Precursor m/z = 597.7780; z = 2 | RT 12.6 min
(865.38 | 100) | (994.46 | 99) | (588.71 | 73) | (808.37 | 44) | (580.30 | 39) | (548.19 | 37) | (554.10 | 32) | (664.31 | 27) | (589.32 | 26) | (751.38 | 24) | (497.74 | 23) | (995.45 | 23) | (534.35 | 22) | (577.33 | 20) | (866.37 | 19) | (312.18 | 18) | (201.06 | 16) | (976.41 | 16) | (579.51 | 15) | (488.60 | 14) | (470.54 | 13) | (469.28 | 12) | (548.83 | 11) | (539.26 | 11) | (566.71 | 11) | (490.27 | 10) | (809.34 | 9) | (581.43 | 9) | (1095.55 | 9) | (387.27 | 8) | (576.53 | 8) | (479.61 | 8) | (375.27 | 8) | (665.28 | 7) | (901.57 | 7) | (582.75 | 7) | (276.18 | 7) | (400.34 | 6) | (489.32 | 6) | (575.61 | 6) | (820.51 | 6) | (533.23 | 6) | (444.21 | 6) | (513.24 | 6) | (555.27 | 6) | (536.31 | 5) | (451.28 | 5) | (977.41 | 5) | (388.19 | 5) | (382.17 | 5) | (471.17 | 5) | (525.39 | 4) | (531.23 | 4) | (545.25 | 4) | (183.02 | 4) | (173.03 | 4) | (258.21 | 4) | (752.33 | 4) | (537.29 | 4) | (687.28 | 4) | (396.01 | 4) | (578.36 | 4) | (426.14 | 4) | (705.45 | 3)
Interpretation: VTEGGSSSDVEK, 0.99
Intensity explained: 67%
Bond coverage: 10 of 11
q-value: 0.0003
From protein: Uncharacterized membrane protein YrrS (yrrS, O32031)
Measured neutral mass: 1193.541 Da
Fragment assignments: 183.02 is b2-H2O, 201.06 is b2, 258.21 is y2-H2O, 276.18 is y2, 312.18 is b3-H2O, 375.27 is y3, 387.27 is b4, 426.14 is b5-H2O, 444.21 is b5, 490.27 is y4, 497.74 is y10++, 513.24 is b6-H2O, 531.23 is b6, 539.26 is y11-H2O++, 548.19 is y11++, 577.33 is y5, 578.36 is y5 M+1, 588.71 is precursor-H2O++, 664.31 is y6, 665.28 is y6 M+1, 687.28 is b8-H2O, 705.45 is b8, 751.38 is y7, 752.33 is y7 M+1, 808.37 is y8, 809.34 is y8 M+1, 865.38 is y9, 866.37 is y9 M+1, 976.41 is y10-H2O, 994.46 is y10, 995.45 is y10 M+1, 1095.55 is y11

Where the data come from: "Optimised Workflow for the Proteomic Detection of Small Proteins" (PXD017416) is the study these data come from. Organism(s): Bacillus subtilis subsp. subtilis str. 168. Sample details: strain: 168 trp+; material: cells; extract: Lys-C digest; method: LTQ Orbitrap Elite, CID. The technique used to fragment the peptides was CID. Expect fragment mass errors of up to 0.5 m/z.